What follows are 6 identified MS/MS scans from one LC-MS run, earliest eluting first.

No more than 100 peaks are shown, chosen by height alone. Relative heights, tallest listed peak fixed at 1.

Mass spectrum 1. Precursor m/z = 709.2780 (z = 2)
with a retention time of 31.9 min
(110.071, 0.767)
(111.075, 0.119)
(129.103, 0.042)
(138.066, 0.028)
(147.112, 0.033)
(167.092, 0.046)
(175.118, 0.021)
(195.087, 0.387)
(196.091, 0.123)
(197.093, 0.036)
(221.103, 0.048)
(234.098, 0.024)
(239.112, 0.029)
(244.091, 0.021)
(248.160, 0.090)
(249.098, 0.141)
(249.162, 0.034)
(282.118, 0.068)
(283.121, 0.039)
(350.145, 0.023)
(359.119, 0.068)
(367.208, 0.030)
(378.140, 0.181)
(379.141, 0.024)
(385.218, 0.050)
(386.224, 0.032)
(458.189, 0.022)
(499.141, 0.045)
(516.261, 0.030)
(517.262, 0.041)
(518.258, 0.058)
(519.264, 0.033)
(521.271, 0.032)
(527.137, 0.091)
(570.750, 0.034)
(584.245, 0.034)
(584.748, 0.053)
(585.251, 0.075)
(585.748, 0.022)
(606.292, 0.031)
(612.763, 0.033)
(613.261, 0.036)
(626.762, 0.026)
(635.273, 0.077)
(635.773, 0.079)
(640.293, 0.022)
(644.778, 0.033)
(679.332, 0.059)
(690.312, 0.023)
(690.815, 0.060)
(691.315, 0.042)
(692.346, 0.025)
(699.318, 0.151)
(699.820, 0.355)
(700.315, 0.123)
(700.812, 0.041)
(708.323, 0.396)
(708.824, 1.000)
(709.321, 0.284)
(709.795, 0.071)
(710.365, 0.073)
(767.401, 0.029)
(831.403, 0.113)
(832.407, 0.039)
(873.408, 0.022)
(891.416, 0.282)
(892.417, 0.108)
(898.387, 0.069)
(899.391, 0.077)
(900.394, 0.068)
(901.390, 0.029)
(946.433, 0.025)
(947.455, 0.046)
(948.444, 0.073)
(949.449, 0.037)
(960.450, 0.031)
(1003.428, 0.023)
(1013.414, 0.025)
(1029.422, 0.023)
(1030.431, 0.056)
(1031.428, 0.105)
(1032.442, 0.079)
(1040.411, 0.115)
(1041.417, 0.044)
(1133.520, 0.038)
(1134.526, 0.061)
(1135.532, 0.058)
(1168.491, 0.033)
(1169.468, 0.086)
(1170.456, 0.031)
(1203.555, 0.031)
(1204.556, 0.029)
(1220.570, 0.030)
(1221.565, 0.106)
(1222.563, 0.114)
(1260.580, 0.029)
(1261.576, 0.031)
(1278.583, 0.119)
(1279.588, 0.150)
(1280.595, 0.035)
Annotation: 175.118 y1 +R, 521.271 y5, 679.332 y7 +SA, 891.416 y9 +PD, 1040.411 y10 +C(mmts), 249.098 b2 +(pyro)-QH, 378.140 b3 +E, 527.137 b4 +C(mmts), 873.408 y9-18, 221.103 a2, 350.145 a3, 499.141 a4, 110.071 immonium H, 111.075 immonium H isotope, 379.141 b3 isotope, 892.417 y9 isotope, 1041.417 y10 isotope
Best candidate: (pyro)-QHEC(mmts)PDSAGTSTR - 99%
Chemical formula: C54H84N18O23S2
Theoretical neutral mass: 1416.5398 Da
Error: +1.2 ppm
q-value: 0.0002

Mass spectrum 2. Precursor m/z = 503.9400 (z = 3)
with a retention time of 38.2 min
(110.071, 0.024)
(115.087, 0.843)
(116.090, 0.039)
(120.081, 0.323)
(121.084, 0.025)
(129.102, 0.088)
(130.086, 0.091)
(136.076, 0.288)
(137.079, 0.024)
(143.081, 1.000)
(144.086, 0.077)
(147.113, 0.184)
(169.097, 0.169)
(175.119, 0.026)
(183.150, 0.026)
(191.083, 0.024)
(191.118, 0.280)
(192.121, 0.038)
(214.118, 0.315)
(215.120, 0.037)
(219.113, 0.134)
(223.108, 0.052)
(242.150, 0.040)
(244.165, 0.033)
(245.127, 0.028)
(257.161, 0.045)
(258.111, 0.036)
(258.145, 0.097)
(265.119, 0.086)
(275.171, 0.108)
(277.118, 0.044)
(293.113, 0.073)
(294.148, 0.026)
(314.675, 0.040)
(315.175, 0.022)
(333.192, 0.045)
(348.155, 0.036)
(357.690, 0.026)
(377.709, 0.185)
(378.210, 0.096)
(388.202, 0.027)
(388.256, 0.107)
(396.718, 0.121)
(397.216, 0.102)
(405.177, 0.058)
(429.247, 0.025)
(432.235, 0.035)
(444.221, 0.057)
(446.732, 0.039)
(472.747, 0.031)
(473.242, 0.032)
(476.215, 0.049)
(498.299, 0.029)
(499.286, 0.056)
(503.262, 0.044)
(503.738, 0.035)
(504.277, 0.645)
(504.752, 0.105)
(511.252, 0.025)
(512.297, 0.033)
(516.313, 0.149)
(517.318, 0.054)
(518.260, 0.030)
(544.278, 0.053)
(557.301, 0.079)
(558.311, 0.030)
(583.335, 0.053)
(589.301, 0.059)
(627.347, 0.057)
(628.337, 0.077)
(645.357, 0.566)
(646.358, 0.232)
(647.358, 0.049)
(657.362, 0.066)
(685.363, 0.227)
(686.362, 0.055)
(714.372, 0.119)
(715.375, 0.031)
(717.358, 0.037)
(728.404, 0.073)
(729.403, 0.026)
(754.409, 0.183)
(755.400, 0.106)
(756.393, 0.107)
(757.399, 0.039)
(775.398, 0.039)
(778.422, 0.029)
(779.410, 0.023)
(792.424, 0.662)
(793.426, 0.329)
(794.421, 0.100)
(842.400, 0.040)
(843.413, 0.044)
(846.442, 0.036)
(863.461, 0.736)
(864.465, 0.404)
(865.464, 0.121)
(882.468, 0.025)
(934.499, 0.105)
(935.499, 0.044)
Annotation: 147.113 y1 +K, 244.165 y2 +P, 429.247 y4 +NA, 544.278 y5 +D, 657.362 y6 +L, 754.409 y7 +P, 377.709 y7^2+, 882.468 y9 +GA, 444.221 b4, 557.301 b5 +L, 628.337 b6 +A, 314.675 b6^2+, 685.363 b7 +G, 756.393 b8 +A, 129.102 y1-18, 130.086 y1-17, 589.301 b12-18^2+, 728.404 a8, 755.400 prec^2+, 315.175 b6^2+ isotope, 378.210 y7^2+ isotope, 686.362 b7 isotope, 729.403 a8 isotope, 757.399 b8 isotope
Best candidate: RSEALAGAPLDNAPK - 99%
Chemical formula: C64H108N20O22
Theoretical neutral mass: 1508.7947 Da
Error: +2.3 ppm
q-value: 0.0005

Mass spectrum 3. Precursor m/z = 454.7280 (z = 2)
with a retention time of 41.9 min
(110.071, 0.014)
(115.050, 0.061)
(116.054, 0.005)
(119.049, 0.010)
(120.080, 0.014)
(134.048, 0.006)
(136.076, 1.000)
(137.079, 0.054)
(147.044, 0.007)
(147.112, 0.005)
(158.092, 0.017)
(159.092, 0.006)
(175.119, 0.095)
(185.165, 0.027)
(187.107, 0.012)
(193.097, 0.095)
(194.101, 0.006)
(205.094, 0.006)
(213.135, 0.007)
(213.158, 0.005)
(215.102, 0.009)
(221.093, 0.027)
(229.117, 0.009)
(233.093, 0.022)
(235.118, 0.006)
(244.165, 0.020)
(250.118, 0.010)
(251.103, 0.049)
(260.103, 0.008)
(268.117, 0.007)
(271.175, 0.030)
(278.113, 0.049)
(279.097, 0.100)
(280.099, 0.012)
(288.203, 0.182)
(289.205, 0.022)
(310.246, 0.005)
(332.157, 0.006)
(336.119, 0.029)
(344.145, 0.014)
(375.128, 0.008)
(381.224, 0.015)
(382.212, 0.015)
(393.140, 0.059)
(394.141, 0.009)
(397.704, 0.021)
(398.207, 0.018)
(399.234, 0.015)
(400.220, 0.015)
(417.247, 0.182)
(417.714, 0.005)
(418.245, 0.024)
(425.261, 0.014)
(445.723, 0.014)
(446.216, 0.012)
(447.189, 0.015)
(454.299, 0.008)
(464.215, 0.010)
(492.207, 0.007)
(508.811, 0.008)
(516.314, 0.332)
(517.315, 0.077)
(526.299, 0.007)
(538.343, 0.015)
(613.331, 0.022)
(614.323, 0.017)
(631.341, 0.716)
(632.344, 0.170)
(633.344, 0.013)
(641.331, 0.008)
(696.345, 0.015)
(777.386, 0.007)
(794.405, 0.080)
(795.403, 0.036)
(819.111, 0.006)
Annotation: 175.119 y1 +R, 288.203 y2 +I, 417.247 y3 +E, 516.314 y4 +V, 631.341 y5 +D, 794.405 y6 +Y, 397.704 y6^2+, 115.050 b2 +GG, 278.113 b3 +Y, 393.140 b4 +D, 492.207 b5 +V, 158.092 y1-17, 271.175 y2-17, 399.234 y3-18, 400.220 y3-17, 613.331 y5-18, 260.103 b3-18, 375.128 b4-18, 250.118 a3, 464.215 a5, 445.723 prec-18^2+, 446.216 prec-17^2+, 187.107 internal DV-28, 193.097 internal GY-28, 215.102 internal DV, 221.093 internal GY, 229.117 internal VE, 251.103 internal YD-28, 279.097 internal YD, 336.119 internal GYD, 344.145 internal DVE, 136.076 immonium Y, 116.054 b2 isotope, 137.079 immonium Y isotope, 194.101 internal GY-28 isotope, 280.099 internal YD isotope, 289.205 y2 isotope, 394.141 b4 isotope, 398.207 y6^2+ isotope, 517.315 y4 isotope, 632.344 y5 isotope, 633.344 y5 2nd isotope, 795.403 y6 isotope
Best candidate: GGYDVEIR - 99%
Chemical formula: C39H61N11O14
Theoretical neutral mass: 907.4399 Da
Error: +1.7 ppm
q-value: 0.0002

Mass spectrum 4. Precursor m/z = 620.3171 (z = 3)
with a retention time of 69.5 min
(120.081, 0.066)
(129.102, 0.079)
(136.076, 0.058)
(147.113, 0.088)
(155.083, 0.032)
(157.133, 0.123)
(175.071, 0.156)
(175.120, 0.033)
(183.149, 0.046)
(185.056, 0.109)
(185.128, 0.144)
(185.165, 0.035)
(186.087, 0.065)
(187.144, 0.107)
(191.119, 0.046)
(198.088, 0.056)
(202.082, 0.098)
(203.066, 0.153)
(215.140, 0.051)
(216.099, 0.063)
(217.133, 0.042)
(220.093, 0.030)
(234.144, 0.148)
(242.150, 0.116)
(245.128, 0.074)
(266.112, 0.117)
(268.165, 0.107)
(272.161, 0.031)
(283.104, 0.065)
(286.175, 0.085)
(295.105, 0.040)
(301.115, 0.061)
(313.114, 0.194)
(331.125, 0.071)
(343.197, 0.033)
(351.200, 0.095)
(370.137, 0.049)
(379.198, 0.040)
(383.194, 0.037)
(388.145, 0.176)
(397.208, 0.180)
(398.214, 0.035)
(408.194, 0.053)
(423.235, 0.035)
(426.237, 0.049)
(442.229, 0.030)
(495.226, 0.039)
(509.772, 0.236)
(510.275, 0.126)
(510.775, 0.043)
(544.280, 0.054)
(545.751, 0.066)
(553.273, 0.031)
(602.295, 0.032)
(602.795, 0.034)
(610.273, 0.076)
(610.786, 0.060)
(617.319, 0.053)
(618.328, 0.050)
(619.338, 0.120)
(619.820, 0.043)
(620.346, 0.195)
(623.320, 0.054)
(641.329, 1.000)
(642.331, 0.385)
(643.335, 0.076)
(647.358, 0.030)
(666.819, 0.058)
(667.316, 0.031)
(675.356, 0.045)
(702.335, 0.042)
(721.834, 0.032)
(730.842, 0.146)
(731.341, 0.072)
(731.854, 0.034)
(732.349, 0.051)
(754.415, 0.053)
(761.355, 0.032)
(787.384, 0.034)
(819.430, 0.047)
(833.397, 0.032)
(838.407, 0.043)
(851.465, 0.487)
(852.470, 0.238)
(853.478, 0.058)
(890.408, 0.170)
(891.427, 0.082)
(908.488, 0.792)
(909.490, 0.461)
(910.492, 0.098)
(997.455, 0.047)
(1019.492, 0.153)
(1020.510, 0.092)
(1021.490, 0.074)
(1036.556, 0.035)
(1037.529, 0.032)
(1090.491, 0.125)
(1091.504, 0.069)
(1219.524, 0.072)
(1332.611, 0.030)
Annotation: 175.120 y1 +R, 423.235 y3 +TF, 617.319 y5 +GH, 833.397 y7 +TD, 890.408 y8 +G, 1090.491 y10 +AE, 545.751 y10^2+, 1219.524 y11 +E, 610.273 y11^2+, 1332.611 y12 +L, 666.819 y12^2+, 702.335 y13^2+ +A, 730.842 y14^2+ +G, 787.384 y15^2+ +L, 185.128 b2 +LA, 286.175 b3 +T, 408.194 y7-18^2+, 721.834 y14-18^2+, 268.165 b3-18, 157.133 a2, 120.081 immonium F, 667.316 y12^2+ isotope, 731.341 y14^2+ isotope, 1091.504 y10 isotope
Best candidate: LATLGALEAEGTDGHTFR - 99%
Chemical formula: C80H127N23O28
Theoretical neutral mass: 1857.9221 Da
Error: +4.0 ppm
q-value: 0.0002
Further peaks fit a co-eluting peptide: DSQGPLPFYSK [z=2] - 147.113 y1, 203.066 b2, 234.144 y2, 331.125 b3, 388.145 b4, 397.208 y3, 544.280 y4, 641.329 y5, 754.415 y6, 851.465 y7, 908.488 y8

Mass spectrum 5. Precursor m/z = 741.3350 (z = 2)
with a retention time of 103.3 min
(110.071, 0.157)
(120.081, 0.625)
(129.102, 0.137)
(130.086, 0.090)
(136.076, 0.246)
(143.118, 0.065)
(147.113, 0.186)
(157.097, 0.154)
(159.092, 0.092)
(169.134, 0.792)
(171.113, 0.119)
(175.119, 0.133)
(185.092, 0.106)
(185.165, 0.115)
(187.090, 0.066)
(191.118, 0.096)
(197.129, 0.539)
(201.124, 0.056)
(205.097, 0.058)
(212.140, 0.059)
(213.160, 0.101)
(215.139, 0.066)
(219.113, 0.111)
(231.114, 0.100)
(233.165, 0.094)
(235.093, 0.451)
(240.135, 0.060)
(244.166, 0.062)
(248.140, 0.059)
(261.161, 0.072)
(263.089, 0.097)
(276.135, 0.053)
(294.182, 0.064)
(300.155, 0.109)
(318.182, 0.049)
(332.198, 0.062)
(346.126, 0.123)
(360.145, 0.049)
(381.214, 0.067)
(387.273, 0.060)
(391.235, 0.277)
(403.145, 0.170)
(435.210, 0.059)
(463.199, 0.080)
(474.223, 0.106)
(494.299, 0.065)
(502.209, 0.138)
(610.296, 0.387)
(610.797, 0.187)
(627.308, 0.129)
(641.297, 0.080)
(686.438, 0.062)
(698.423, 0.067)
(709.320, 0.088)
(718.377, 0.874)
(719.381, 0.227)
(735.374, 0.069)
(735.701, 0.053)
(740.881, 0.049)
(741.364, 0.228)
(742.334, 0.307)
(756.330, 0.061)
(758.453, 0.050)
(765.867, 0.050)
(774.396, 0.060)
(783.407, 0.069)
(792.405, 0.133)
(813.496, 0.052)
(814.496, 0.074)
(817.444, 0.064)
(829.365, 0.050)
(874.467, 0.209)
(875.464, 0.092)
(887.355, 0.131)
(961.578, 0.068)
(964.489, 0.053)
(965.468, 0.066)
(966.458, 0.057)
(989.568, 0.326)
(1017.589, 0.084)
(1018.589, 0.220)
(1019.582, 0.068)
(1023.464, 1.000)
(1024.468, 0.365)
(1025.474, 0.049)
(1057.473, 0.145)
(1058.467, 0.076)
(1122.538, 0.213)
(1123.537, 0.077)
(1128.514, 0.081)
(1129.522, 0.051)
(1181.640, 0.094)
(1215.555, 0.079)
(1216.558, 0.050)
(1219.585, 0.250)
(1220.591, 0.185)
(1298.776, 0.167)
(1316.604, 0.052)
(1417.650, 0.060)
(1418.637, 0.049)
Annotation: 147.113 y1 +K, 294.182 y2 +F, 391.235 y3 +P, 718.377 y6 +PTE, 817.444 y7 +V, 874.467 y8 +G, 1023.464 y9 +C(mmts), 1122.538 y10 +V, 1219.585 y11 +P, 610.296 y11^2+, 263.089 b2 +C(mmts)I, 360.145 b3 +P, 129.102 y1-18, 130.086 y1-17, 235.093 a2, 346.126 internal PVC(mmts), 403.145 internal PVC(mmts)G, 120.081 immonium F, 610.797 y11^2+ isotope, 719.381 y6 isotope, 875.464 y8 isotope, 1024.468 y9 isotope, 1025.474 y9 2nd isotope, 1123.537 y10 isotope, 1220.591 y11 isotope
Best candidate: C(mmts)IPVC(mmts)GVPTEPFK - 99%
Chemical formula: C65H104N14O17S4
Theoretical neutral mass: 1480.6587 Da
Error: -2.2 ppm
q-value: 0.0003
Further peaks fit a co-eluting peptide: SPPVIPVLQEIYK [z=2] - 185.092 b2, 381.214 b4, 494.299 b5, 989.568 y8, 1298.776 y11

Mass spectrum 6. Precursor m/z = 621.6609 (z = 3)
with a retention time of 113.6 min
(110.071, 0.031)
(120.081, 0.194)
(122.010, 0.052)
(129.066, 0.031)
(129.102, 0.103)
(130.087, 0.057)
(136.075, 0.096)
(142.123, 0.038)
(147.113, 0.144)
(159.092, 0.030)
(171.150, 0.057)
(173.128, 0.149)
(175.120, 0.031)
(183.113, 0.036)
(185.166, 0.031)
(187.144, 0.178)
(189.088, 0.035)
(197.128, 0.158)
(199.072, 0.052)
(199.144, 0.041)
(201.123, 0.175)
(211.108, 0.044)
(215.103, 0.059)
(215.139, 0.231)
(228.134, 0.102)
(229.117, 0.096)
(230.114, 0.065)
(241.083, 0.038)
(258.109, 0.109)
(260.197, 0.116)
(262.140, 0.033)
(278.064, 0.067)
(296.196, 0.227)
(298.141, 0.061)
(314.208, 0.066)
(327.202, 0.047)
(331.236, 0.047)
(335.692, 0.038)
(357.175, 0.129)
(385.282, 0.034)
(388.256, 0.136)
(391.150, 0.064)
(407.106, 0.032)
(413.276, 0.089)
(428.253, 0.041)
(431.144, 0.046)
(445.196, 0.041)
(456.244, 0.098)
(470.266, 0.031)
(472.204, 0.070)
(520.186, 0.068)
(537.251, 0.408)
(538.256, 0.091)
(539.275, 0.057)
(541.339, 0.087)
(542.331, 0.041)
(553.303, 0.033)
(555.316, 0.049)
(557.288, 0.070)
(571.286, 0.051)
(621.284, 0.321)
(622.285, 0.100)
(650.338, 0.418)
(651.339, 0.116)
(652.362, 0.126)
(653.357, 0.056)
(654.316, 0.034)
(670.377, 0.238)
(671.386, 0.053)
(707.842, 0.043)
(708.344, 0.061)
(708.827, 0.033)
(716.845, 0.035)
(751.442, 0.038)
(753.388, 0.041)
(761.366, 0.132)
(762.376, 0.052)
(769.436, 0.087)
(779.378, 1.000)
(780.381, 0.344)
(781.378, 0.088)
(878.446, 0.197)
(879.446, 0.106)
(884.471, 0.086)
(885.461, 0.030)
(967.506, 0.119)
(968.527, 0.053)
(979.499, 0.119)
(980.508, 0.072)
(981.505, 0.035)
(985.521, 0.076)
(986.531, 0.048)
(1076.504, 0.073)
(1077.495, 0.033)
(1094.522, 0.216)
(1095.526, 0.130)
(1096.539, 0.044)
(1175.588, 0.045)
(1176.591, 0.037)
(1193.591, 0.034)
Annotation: 147.113 y1 +K, 260.197 y2 +L, 331.236 y3 +A, 388.256 y4 +G, 537.251 y5 +C(mmts), 650.338 y6 +I, 779.378 y7 +E, 878.446 y8 +V, 979.499 y9 +T, 1094.522 y10 +D, 1193.591 y11 +V, 215.139 b2 +IT, 314.208 b3 +V, 413.276 b4 +V, 541.339 b5 +Q, 670.377 b6 +E, 884.471 b8 +VD, 985.521 b9 +T, 129.102 y1-18, 130.087 y1-17, 761.366 y7-18, 1076.504 y10-18, 1077.495 y10-17, 1175.588 y11-18, 716.845 y13-18^2+, 197.128 b2-18, 296.196 b3-18, 652.362 b6-18, 653.357 b6-17, 751.442 b7-18, 967.506 b9-18, 187.144 a2, 385.282 a4, 129.066 internal GA, 171.150 internal VV-28, 173.128 internal TV-28, 183.113 internal TV-18, 199.144 internal VV, 201.123 internal TV, 211.108 internal EV-18, 215.103 internal VD, 228.134 internal VQ, 229.117 internal EV, 230.114 internal QE-28, 258.109 internal QE, 278.064 internal C(mmts)GA, 327.202 internal VVQ, 357.175 internal VQE, 391.150 internal IC(mmts)GA, 428.253 internal TVVQ, 445.196 internal EVDT, 456.244 internal VVQE, 472.204 internal QEVD, 538.256 y5 isotope, 651.339 y6 isotope, 671.386 b6 isotope, 762.376 y7-18 isotope, 780.381 y7 isotope, 781.378 y7 2nd isotope, 879.446 y8 isotope, 980.508 y9 isotope, 981.505 y9 2nd isotope, 986.531 b9 isotope, 1095.526 y10 isotope, 1096.539 y10 2nd isotope, 1176.591 y11-18 isotope
Best candidate: ITVVQEVDTVEIC(mmts)GALK - 99%
Chemical formula: C80H139N19O27S2
Theoretical neutral mass: 1861.9529 Da
Error: +4.3 ppm
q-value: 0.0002

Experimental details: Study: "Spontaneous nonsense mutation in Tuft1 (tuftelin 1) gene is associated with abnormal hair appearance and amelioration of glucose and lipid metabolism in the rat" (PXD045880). Organism(s): Rattus norvegicus. Conditions of this sample: strain: BXH6 recombinant inbred; material: liver; genotype: Tuft1 nonsense mutant. Protease: trypsin. The peptide ions were fragmented by HCD; the mass spectrometer was Orbitrap Exploris 480.